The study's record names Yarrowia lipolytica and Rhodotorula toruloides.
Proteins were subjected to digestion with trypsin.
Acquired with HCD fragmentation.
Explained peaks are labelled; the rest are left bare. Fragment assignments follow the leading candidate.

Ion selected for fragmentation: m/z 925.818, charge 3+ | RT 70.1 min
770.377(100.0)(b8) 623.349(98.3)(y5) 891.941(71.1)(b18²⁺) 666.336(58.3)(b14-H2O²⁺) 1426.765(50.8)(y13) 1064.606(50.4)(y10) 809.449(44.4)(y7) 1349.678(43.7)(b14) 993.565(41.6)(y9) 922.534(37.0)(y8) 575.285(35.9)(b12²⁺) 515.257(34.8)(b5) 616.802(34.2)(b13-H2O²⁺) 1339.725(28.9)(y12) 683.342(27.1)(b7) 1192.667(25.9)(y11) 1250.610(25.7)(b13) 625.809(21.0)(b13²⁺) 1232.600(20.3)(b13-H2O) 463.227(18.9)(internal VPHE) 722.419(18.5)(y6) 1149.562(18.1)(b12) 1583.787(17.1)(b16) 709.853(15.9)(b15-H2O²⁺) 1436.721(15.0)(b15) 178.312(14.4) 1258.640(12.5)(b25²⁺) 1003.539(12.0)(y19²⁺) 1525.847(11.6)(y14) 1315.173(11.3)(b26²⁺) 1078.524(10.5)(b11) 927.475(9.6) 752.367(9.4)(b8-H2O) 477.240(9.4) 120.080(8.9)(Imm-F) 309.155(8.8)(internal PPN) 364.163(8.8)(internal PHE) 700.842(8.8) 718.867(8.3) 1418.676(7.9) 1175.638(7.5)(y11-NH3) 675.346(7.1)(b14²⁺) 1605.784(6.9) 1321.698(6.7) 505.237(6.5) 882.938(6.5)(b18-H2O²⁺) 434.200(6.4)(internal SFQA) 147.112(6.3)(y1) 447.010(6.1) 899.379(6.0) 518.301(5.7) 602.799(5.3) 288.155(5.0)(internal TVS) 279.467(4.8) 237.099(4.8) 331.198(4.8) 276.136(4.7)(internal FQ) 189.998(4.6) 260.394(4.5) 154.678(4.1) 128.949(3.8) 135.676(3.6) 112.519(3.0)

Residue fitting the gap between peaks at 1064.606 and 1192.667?
Observed difference: 128.061. Matching residue: glutamine (Q). Residue mass: 128.059.

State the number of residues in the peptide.
27 amino acid residues.

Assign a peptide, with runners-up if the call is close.
[Acetyl]-SSAARPASPPNATVSFQAALSVPHEIK 0.99

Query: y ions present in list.
y1, y5, y6, y7, y8, y9, y10, y11, y12, y13, y14 and y19.

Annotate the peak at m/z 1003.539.
m/z 1003.539: y19²⁺, the last 19 residues (PPNATVSFQAALSVPHEIK), charge 2+.

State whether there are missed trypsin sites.
No missed sites.

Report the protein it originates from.
FGENESH: predicted gene_15.204 protein (FGENESH: predicted gene_15.204, A0A0K3CQS8, Rhodotorula toruloides), residues 1 to 27.